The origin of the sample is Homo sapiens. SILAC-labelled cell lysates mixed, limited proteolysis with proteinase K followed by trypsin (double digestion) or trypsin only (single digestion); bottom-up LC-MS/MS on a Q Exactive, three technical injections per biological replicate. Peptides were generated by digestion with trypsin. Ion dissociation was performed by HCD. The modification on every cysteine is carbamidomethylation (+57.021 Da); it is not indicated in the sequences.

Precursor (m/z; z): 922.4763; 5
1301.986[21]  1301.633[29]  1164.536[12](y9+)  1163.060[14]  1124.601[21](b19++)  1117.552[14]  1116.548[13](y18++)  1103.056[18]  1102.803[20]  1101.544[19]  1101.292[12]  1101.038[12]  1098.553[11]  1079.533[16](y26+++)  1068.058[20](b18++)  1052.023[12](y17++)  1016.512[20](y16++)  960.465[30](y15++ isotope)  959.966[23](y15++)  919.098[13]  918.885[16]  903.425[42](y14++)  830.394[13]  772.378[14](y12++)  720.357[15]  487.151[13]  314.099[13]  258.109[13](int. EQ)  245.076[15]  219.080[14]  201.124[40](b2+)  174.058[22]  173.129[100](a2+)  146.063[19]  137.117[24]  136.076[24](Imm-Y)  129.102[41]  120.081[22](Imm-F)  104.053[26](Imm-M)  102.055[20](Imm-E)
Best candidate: SIVDYKPNLDLLEQQHQLIQEALIFDNKHTNYTMEHIR picked at isotope +1, probability 90%
Calculated mass: 4606.3278 Da
Explained intensity: 55%
Bond coverage: 11 of 37
Protein: Alpha-actinin-4 (ACTN4, O43707)
Residues: 696-733